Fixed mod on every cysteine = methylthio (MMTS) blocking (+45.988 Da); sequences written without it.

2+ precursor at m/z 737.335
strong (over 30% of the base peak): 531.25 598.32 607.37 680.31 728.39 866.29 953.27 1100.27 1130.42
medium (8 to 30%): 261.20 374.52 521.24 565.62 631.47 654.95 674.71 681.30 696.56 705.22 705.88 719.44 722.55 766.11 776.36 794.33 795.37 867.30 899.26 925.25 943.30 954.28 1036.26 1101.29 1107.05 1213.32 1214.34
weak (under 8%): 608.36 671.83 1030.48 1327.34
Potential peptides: {"LFLM[Oxidation]SWCPDTAK": "firm, 99%"}
Bonds covered: 7 of 11
Source protein: ADF-H domain-containing protein (BEMITA_LOCUS1067, A0A9P0G1H1)
Protein positions: 89-100
Order taken from the database: L1-F2, P8-A11
Matched peaks:
- 531.25: y5
- 680.31: y6
- 866.29: y7
- 953.27: y8
- 1100.27: y9
- 1213.32: y10
- 607.37: y10²⁺
- 261.20: b2
- 521.24: b4
- 794.33: b6
- 943.30: b7
- 1327.34: b11
- 598.32: y10-H2O²⁺
- 671.83: y11-H2O²⁺
- 776.36: b6-H2O
- 925.25: b7-H2O
- 728.39: precursor-H2O²⁺
- 681.30: y6+i
- 795.37: b6+i
- 867.30: y7+i
- 954.28: y8+i
- 1101.29: y9+i
- 1214.34: y10+i

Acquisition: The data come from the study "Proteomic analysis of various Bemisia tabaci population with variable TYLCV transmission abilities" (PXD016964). Taxonomy: Bemisia tabaci. The enzyme used for digestion was trypsin. Spectra were acquired on LTQ Orbitrap Velos. Expect fragment mass errors of up to 0.5 m/z.